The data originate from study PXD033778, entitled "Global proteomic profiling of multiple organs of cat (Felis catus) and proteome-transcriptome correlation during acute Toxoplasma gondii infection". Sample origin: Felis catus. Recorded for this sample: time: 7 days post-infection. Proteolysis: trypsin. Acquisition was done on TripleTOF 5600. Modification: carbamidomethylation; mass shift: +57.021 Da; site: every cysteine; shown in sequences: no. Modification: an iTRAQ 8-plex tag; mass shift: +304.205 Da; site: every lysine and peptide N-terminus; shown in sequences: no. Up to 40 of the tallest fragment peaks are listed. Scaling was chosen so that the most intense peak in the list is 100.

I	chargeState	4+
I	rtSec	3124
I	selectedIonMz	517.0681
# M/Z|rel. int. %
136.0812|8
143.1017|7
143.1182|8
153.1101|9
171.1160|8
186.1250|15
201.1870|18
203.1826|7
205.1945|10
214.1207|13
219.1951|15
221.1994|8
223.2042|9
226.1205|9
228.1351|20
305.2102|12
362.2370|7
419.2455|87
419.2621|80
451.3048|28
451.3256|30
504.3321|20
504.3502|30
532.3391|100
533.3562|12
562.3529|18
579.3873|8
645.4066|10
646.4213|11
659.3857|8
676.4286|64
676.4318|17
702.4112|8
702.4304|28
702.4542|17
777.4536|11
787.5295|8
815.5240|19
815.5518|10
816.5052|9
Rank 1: NIIGLLNVFTPQK, probability 99%
Modified residues: only the fixed ones
Precursor error: -6.0 ppm
Intensity explained: 55%
Bond coverage: 7 of 12
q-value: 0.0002
Organism: Felis catus
Order not fixed by the main ion series: I3-G4, L6-T10
Ion assignments: 143.1182 -> int IG-CO | 171.1160 -> int IG | 186.1250 -> int NV-CO | 214.1207 -> int NV | 226.1205 -> int PQ | 228.1351 -> int LN | 419.2621 -> b1 | 451.3256 -> y1 | 504.3502 -> a2 | 532.3391 -> b2 | 562.3529 -> y2-NH3 | 579.3873 -> y2 | 676.4286 -> y3 | 702.4112 -> y10-NH3^2+ | 702.4542 -> b4 | 815.5240 -> b5